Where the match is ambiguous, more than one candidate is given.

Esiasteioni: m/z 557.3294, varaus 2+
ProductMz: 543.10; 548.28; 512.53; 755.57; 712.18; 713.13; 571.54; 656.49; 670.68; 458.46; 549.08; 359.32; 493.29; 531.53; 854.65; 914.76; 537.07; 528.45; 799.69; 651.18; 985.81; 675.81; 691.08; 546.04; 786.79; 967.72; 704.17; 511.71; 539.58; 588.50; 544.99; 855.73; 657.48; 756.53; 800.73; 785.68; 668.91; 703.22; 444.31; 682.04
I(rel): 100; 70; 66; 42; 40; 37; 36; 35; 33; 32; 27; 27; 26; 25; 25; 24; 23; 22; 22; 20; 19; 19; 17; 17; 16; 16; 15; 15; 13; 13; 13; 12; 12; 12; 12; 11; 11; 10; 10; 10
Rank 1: GAADEVLVVLK, probability 99%
PTMs: none
Formula: C50H88N12O16
Mass error: +0.1 ppm
Intensity explained: 44%
Bond coverage: 9 of 10
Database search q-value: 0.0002
Observed mass: 1112.644 Da
Assignments: 359.32: y3 | 444.31: b5 | 458.46: y4 | 548.28: precursor-H2O²⁺ | 571.54: y5 | 656.49: b7 | 657.48: b7 isotope | 670.68: y6 | 755.57: b8 | 756.53: b8 isotope | 799.69: y7 | 800.73: y7 isotope | 854.65: b9 | 855.73: b9 isotope | 914.76: y8 | 967.72: b10 | 985.81: y9

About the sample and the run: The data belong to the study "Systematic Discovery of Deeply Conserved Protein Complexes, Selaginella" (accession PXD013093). The analysed material came from Selaginella moellendorffii. Sample conditions: run type: fraction series; material: green tissue; extract: native protein extract, size exclusion chromatography; fraction: SEC fraction 04. Protein cleavage by trypsin. The peptides were measured on Orbitrap Fusion Lumos. Fragment tolerance: 0.5 m/z.